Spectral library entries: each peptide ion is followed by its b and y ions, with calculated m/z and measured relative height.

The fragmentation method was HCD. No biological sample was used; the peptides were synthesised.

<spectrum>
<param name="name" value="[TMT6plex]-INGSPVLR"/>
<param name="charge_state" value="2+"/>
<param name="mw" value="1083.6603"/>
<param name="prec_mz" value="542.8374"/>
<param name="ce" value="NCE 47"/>
<peak_mz>175.119 288.203 343.254 387.271 457.297 484.324 514.319 571.356 601.351 628.378 742.421 797.472</peak_mz>
<y>100 19 14 8 10 4 22 4 51 5 9 7</y>
<ion>"y1" "y2" "b1" "y3" "b2" "y4" "b3" "y5" "b4" "y6" "y7" "b6"</ion>
</spectrum>

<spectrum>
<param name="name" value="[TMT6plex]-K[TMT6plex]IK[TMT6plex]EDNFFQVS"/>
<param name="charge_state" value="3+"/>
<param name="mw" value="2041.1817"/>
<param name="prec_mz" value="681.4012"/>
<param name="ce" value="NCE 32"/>
<peak_mz>106.050 205.118 294.218 333.177 350.760 529.389 587.428 593.910 651.423 708.445 781.979 855.513 919.543</peak_mz>
<y>16 36 8 8 4 8 8 12 72 44 76 100 88</y>
<ion>"y1" "y2" "b1^2+" "y3" "b2^2+" "b3^2+" "b1" "b4^2+" "b5^2+" "b6^2+" "b7^2+" "b8^2+" "b9^2+"</ion>
</spectrum>

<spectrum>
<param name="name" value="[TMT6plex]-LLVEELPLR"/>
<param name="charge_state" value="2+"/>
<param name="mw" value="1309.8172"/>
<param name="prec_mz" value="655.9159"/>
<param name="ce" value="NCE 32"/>
<peak_mz>175.119 288.203 343.254 385.256 456.338 498.340 555.407 627.382 684.449 756.425 813.492 855.493 926.576 968.578 1023.629 1136.713</peak_mz>
<y>49 2 53 16 32 79 24 35 37 21 100 36 73 63 5 21</y>
<ion>"y1" "y2" "b1" "y3" "b2" "y4" "b3" "y5" "b4" "y6" "b5" "y7" "b6" "y8" "b7" "b8"</ion>
</spectrum>

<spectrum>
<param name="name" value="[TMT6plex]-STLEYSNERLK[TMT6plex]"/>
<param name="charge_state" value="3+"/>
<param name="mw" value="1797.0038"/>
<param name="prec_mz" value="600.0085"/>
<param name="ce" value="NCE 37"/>
<peak_mz>317.202 323.234 376.276 387.755 418.250 489.360 531.334 569.825 634.346 655.333 660.377 690.888 741.412 823.440 910.472</peak_mz>
<y>22 67 100 11 33 78 33 89 11 22 100 11 22 33 11</y>
<ion>"b1" "y3^2+" "y1" "y4^2+" "b2" "y2" "b3" "y7^2+" "y8^2+" "b9^2+" "b4" "y9^2+" "y10^2+" "b5" "b6"</ion>
</spectrum>

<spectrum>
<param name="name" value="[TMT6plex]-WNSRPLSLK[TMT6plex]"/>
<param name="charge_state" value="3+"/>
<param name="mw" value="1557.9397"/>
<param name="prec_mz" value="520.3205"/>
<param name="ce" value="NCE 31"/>
<peak_mz>376.276 387.216 393.768 416.250 471.819 489.360 492.285 515.335 530.292 535.801 572.356 576.392 592.343 617.324 689.476 773.426 786.529</peak_mz>
<y>27 100 16 9 3 20 4 7 14 6 17 46 7 11 10 3 72</y>
<ion>"y1" "b4^2+" "y5^2+" "b1" "y6^2+" "y2" "b6^2+" "y7^2+" "b2" "b7^2+" "y8^2+" "y3" "b8^2+" "b3" "y4" "b4" "y5"</ion>
</spectrum>

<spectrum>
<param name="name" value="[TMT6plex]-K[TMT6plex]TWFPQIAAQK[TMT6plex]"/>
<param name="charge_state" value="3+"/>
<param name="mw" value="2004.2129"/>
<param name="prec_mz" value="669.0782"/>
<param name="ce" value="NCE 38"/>
<peak_mz>252.671 288.189 294.218 344.742 376.276 437.781 492.806 504.334 511.315 559.842 566.340 575.371 587.428 623.871 646.409 680.413 688.476 715.932 751.450 759.493 874.555 887.551 984.604 1021.624 1131.672 1246.735 1317.752</peak_mz>
<y>2 1 5 26 44 92 9 41 100 13 1 60 11 89 82 17 10 12 4 29 13 8 28 17 3 4 1</y>
<ion>"y2^2+" "y3^2+" "b1^2+" "b2^2+" "y1" "b3^2+" "y7^2+" "y2" "b4^2+" "b5^2+" "y8^2+" "y3" "b1" "b6^2+" "y4" "b7^2+" "b2" "b8^2+" "b9^2+" "y5" "b3" "y6" "y7" "b4" "y8" "b6" "y9"</ion>
</spectrum>

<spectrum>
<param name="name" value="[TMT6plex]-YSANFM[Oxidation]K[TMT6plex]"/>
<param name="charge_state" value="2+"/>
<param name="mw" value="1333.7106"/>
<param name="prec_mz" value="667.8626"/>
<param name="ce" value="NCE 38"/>
<peak_mz>376.276 393.234 480.266 523.311 551.303 665.346 670.380 784.422 812.414 855.460 942.492 959.449</peak_mz>
<y>73 100 56 22 37 60 5 92 28 2 7 3</y>
<ion>"y1" "b1" "b2" "y2" "b3" "b4" "y3" "y4" "b5" "y5" "y6" "b6"</ion>
</spectrum>

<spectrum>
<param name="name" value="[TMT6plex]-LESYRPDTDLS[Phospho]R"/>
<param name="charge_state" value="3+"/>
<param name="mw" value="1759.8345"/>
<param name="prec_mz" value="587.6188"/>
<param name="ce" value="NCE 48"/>
<peak_mz>175.119 343.254 439.750 472.297 545.790 559.329 653.827 722.392</peak_mz>
<y>59 60 19 100 60 99 41 18</y>
<ion>"y1" "b1" "b5^2+" "b2" "b7^2+" "b3" "b9^2+" "b4"</ion>
</spectrum>

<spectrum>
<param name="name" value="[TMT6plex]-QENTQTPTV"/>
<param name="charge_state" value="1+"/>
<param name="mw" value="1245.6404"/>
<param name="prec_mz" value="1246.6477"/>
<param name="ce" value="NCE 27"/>
<peak_mz>316.187 358.229 417.234 487.271 601.314 702.362 830.421 931.468 1129.569</peak_mz>
<y>3 6 1 10 9 14 40 100 9</y>
<ion>"y3" "b1" "y4" "b2" "b3" "b4" "b5" "b6" "b8"</ion>
</spectrum>

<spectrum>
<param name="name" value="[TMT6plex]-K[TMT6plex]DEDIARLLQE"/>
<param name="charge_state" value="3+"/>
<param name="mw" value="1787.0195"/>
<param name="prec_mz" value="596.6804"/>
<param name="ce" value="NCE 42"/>
<peak_mz>148.060 276.119 294.218 351.731 416.252 473.766 530.308 565.827 587.428 643.877 658.388 702.455 729.425 842.509 946.525 957.536 1059.609 1086.579 1130.646 1201.606</peak_mz>
<y>11 5 8 51 12 100 29 31 4 3 3 3 8 29 4 8 2 12 3 4</y>
<ion>"y1" "y2" "b1^2+" "b2^2+" "b3^2+" "b4^2+" "b5^2+" "b6^2+" "b1" "b7^2+" "y5" "b2" "y6" "y7" "b4" "y8" "b5" "y9" "b6" "y10"</ion>
</spectrum>

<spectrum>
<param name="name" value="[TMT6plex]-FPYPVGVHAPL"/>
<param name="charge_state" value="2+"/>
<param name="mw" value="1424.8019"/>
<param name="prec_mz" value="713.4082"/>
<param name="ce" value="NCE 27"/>
<peak_mz>229.155 300.192 377.239 437.251 563.816 599.335 637.355 647.861 833.476 890.497 989.566 1049.578 1126.625 1197.662</peak_mz>
<y>12 4 5 4 63 100 3 2 2 3 12 2 3 4</y>
<ion>"y2" "y3" "b1" "y4" "b8^2+" "b9^2+" "b3" "b10^2+" "b5" "b6" "b7" "y10" "b8" "b9"</ion>
</spectrum>

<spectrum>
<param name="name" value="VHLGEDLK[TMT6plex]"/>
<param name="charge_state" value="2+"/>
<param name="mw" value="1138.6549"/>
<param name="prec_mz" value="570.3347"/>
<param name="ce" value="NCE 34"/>
<peak_mz>237.135 350.219 376.276 489.360 520.801 604.387 651.310 733.429 790.451 903.535</peak_mz>
<y>100 38 24 29 45 16 2 10 93 99</y>
<ion>"b2" "b3" "y1" "y2" "y7^2+" "y3" "b6" "y4" "y5" "y6"</ion>
</spectrum>

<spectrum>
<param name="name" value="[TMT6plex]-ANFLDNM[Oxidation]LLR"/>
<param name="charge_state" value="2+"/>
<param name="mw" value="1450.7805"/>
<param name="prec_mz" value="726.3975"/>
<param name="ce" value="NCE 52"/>
<peak_mz>175.119 288.203 301.207 401.287 415.250 562.319 675.403 790.430 904.473</peak_mz>
<y>100 14 52 12 70 46 10 33 9</y>
<ion>"y1" "y2" "b1" "y3" "b2" "b3" "b4" "b5" "b6"</ion>
</spectrum>

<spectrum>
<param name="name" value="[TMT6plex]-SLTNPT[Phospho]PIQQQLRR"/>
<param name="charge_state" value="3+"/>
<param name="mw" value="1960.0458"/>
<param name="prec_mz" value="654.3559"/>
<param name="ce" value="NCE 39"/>
<peak_mz>175.119 286.685 317.202 331.220 350.714 414.744 430.286 444.304 471.286 519.812 531.334 645.377 700.421 742.430 828.480 941.564 1038.617</peak_mz>
<y>72 2 29 5 3 7 34 3 2 74 47 100 5 4 6 3 9</y>
<ion>"y1" "y4^2+" "b1" "y2" "y5^2+" "y6^2+" "b2" "y3" "y7^2+" "y8^2+" "b3" "b4" "y5" "b5" "y6" "y7" "y8"</ion>
</spectrum>